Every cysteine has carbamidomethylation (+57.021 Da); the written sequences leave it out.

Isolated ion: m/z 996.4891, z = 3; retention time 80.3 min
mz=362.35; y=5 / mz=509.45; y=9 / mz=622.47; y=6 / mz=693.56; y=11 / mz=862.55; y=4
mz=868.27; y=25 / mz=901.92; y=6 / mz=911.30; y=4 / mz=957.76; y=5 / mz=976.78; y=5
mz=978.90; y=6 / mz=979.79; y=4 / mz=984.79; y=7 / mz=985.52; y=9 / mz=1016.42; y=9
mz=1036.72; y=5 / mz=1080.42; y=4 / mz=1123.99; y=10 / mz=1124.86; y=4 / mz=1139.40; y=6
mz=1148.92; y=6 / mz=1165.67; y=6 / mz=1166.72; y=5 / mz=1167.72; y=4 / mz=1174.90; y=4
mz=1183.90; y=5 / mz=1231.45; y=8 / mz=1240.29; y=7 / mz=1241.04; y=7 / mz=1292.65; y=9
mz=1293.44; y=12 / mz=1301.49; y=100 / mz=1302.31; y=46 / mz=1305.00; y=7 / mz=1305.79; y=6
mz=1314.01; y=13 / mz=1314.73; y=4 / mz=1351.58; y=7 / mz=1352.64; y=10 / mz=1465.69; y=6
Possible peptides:
1. VDATPEESKPINLQNGEEDEVALFSQK: 0.99
Modified residues: none
Formula: C128H203N33O49
Calculated monoisotopic mass: 2986.4407 Da
Precursor mass error: +1.6 ppm
From protein: Nucleoporin NUP2 (NUP2, P32499)
Protein positions: 587-613
Organism: Saccharomyces cerevisiae
Observed mass: 2986.445 Da
Residues whose order the peaks leave open: V1-T4, P5-E7, P10-I11, N12-Q14, N15-E17, D19-V21, S25-K27
Ions assigned:
ion	m/z
y3	362.35
y4	509.45
y5	622.47
y6	693.56
y16^2+	911.30
b18^2+	976.78
y18^2+	1016.42
y9	1036.72
y19^2+	1080.42
y20^2+	1123.99
y10	1165.67
y10 isotope	1166.72
b22^2+	1183.90
b23-18^2+	1231.45
b23^2+	1240.29
y23^2+	1301.49
b24^2+	1314.01
y13	1465.69

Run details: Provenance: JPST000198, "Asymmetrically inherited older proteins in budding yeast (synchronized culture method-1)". Taxon: Saccharomyces cerevisiae. Recorded for this sample: material: mother cells; treatment: alpha-factor synchronization; time: one cell cycle after G1 release; fraction: fraction 2. For digestion, trypsin was used. MS instrument: LTQ Orbitrap. MS2 resolution: low (0.5 m/z tolerance).